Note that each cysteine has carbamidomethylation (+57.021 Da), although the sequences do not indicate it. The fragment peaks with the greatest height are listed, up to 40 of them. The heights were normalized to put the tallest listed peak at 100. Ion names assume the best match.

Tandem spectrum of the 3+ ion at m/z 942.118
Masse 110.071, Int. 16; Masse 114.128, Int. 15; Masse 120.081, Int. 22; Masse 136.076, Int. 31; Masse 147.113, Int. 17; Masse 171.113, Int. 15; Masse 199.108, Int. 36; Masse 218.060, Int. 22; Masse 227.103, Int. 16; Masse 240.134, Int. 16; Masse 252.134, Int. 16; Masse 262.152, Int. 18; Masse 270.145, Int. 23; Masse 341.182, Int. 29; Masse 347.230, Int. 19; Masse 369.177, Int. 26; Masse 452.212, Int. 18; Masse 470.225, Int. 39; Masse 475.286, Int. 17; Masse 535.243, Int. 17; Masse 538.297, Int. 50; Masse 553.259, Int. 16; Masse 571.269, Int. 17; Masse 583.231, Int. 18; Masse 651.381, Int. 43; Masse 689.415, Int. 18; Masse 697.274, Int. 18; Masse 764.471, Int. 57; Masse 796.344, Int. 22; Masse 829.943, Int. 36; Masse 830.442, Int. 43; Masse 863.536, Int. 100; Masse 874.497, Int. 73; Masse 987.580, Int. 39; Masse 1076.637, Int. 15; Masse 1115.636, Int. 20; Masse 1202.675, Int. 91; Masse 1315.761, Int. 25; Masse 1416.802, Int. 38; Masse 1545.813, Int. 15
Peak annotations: y2 +SR 262.15 | y4 +YL 538.30 | y5 +I 651.38 | y6 +I 764.47 | y7 +V 863.54 | y9 +NV 1076.64 | y15²⁺ 829.94 | b2 +GC 218.06 | Y immonium 136.08 | y15²⁺ 13C 830.44
Proposed sequence: GCYTVDNEVQPSGPEDNVVIIYLSR (strong)
Elemental formula: C122H190N32O43S; Calculated monoisotopic mass: 2823.3385 Da; Explained intensity: 35%; Species: Homo sapiens; Stretches of unproven order: G1-C2, Y3-Q10, P11-D16, N17-V18, Y22-L23, S24-R25

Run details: Sample organism: Homo sapiens. The sample: material: cerebrospinal fluid; method: label-free nanoLC-MS/MS, Q Exactive DDA Top12. Ions fragmented via HCD.